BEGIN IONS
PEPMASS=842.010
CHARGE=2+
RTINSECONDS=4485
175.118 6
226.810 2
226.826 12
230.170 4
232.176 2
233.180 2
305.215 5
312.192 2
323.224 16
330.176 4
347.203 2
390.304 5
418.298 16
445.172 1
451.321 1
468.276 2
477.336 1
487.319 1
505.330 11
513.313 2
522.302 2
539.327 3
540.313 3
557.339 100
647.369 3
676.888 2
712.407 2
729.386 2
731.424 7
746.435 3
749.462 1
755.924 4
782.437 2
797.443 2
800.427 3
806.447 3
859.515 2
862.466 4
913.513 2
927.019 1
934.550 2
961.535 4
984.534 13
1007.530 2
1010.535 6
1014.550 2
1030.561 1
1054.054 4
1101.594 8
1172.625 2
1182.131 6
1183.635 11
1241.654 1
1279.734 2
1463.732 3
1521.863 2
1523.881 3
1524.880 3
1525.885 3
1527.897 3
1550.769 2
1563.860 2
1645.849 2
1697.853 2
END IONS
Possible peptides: {"[+304.2071]-VSTLSAAPLPPGLR": "80%", "[+304.2071]-VTSLSAAPLPPGLR": "10%"}
Neutral mass: 1682.005 Da
Fragment annotation, taking the likeliest candidate:
- 175.118: y1+
- 305.215: cleaved tag
- 522.302: y5-NH3+
- 539.327: y5+
- 749.462: y7+
- 934.550: b7+
- 961.535: y10-NH3+
- 1279.734: y13+

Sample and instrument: Protease used: trypsin. MS instrument: Orbitrap Fusion Lumos.